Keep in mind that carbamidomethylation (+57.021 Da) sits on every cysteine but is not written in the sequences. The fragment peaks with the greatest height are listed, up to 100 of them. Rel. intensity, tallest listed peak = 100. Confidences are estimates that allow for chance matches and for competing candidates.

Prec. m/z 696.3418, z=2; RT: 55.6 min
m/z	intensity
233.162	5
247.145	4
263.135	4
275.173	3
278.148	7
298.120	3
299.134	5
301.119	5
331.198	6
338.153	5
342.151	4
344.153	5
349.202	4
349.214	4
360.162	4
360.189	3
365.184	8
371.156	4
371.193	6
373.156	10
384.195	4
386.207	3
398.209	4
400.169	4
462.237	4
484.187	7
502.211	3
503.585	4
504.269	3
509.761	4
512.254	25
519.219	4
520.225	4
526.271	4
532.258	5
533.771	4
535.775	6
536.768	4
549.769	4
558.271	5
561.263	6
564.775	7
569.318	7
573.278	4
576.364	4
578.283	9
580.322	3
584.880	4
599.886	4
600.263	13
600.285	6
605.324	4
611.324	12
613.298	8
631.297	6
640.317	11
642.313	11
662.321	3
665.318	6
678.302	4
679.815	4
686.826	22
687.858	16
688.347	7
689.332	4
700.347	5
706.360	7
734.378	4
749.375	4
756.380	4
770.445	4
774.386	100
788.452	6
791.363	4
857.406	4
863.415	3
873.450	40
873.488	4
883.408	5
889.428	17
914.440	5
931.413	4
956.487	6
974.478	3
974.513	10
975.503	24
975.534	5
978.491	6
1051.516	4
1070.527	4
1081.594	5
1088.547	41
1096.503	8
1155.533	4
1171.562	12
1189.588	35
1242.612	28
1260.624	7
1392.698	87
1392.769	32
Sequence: MATNTVYVFSMK (99%)
Modified residues: none
Formula: C62H98N14O18S2
Explained intensity: 39%
Bond coverage: 10 of 11
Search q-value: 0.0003
Order taken from the database: M11-K12
Ions assigned:
y(2) 278.148
y(3) 365.184
b(4)-18 400.169
y(4) 512.254
b(5) 519.219
y(9)-18^2 535.775
b(6)-18 600.285
y(5) 611.324
y(6)-18 756.380
y(6) 774.386
y(7) 873.450
y(8)-18 956.487
y(8) 974.513
y(9)-18 1070.527
y(9) 1088.547
b(10)-18 1096.503
y(10)-18 1171.562
y(10) 1189.588
y(11)-18 1242.612
y(11) 1260.624

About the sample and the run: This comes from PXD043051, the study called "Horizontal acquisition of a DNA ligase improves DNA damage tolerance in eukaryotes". Biological source: Adineta vaga. Sample details: material: whole animal soluble protein extract. Protein cleavage by trypsin. Data were collected on timsTOF Pro.